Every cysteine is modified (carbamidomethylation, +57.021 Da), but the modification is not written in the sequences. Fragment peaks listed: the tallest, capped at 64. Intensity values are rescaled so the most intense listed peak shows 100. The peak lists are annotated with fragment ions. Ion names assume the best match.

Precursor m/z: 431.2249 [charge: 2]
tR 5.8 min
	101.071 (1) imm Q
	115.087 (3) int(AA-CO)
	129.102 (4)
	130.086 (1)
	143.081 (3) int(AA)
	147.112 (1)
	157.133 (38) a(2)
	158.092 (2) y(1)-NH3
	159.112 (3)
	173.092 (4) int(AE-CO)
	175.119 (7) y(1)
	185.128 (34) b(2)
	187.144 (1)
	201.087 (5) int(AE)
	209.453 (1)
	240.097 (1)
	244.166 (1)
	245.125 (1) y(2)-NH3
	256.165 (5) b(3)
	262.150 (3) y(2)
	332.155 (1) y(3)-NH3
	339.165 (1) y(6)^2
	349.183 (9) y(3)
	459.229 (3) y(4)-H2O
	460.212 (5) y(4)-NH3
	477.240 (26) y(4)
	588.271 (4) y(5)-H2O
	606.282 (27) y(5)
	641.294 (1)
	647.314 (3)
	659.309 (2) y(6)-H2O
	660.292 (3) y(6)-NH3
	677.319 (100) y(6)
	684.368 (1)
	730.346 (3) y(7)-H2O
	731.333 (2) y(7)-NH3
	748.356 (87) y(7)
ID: IAAEQSSR
ID confidence: secure
Mods: none | Elemental formula: C34H60N12O14 | Calculated monoisotopic mass: 860.4352 Da | Mass error: +0.1 ppm | Bonds covered: 7 of 7 | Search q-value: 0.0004 | Protein: Isoform 2 of Dolichyl-diphosphooligosaccharide--protein glycosyltransferase subunit 2 (RPN2, P04844-2) | Organism: Homo sapiens | Precursor neutral mass: 860.435 Da | Order not shown by the fragments: none

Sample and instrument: The sample analysed here came from Homo sapiens. Sample conditions: material: right atrium biopsy; clinical group: mitral valve regurgitation; fraction: 3. Proteins were subjected to digestion with trypsin. The peptide ions were fragmented by HCD; the mass spectrometer was Q Exactive.